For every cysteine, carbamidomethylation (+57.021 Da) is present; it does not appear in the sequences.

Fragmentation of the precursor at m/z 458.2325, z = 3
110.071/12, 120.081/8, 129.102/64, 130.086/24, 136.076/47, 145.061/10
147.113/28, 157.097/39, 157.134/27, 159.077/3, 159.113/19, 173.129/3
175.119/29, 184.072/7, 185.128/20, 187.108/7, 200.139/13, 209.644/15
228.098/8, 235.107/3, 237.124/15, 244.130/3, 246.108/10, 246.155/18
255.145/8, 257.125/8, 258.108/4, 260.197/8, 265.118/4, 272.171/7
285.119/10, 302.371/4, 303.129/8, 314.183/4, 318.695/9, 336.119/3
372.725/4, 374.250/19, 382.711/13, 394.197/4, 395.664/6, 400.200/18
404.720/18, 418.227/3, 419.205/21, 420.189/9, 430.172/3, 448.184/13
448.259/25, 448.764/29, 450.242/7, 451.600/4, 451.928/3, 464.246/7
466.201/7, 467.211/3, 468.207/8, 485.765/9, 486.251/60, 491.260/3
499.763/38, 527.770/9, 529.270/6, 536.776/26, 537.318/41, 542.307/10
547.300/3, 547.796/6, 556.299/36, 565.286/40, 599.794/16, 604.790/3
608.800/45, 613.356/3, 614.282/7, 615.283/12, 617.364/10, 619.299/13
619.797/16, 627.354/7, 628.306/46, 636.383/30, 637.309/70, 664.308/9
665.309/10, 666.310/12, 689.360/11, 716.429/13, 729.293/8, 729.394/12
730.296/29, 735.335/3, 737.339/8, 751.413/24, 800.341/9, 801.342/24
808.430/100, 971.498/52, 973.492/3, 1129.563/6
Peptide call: VGSGTYGDVYKAR
Est. probability: 0.99
Mods: none; Molecular formula: C60H93N17O20; Calculated mass: 1371.6783 Da; Error: -1.9 ppm; Taxon: Homo sapiens; Observed mass: 1371.676 Da; Residues whose order the peaks leave open: none
Peak labels:
129.102 → a2
136.076 → Imm-Y
145.061 → internal GS
157.097 → b2
159.077 → internal GT
175.119 → y1
200.139 → internal KA
228.098 → internal SGT-H2O
237.124 → internal TY-CO
244.130 → b3
246.108 → internal SGT
246.155 → y2
265.118 → internal TY
303.129 → internal GSGT
318.695 → y5++
336.119 → internal YGD
374.250 → y3
404.720 → y7++
486.251 → y8++
527.770 → y9-H2O++
536.776 → y9++
537.318 → y4
565.286 → y10++
599.794 → b12++
608.800 → y11++
628.306 → y12-H2O++
636.383 → y5
637.309 → y12++
751.413 → y6
808.430 → y7
971.498 → y8
1129.563 → y10

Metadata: Species sampled: Homo sapiens. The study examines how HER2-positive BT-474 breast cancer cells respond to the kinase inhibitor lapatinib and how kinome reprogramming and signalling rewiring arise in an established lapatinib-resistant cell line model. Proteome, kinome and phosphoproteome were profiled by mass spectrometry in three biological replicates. Experimental condition: material: cultured breast cancer cells. Cleavage enzyme: trypsin. For these spectra the fragmentation method was HCD.